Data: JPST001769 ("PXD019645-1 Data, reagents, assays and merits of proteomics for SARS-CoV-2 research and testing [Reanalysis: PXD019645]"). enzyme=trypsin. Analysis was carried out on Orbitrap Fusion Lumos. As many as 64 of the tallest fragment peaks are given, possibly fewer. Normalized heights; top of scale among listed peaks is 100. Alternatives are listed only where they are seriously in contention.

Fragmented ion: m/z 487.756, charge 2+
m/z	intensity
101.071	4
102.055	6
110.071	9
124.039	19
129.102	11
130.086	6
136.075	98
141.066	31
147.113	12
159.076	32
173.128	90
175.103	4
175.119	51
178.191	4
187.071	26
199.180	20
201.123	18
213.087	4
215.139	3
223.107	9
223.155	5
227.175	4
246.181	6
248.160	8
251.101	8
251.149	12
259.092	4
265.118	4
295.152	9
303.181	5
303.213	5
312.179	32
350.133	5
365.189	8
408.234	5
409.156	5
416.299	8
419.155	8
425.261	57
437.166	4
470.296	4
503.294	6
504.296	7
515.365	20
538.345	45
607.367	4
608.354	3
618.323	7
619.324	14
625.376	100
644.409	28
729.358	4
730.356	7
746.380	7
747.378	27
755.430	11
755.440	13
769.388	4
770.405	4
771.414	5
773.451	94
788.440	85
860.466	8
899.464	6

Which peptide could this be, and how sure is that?
GEYSILHR (0.99)

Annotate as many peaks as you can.
mz,ion
175.119,y1
312.179,y2
425.261,y3
538.345,y4
625.376,y5
788.440,y6
187.071,b2
350.133,b3
437.166,b4
295.152,y2-NH3
408.234,y3-NH3
607.367,y5-H2O
608.354,y5-NH3
771.414,y6-NH3
899.464,y7-H2O
419.155,b4-H2O
159.076,a2
173.128,SI-CO internal
199.180,IL-CO internal
201.123,SI internal
223.107,YS-CO internal
223.155,LH-CO internal
227.175,IL internal
251.101,YS internal
251.149,LH internal
102.055,immonium E
110.071,immonium H
136.075,immonium Y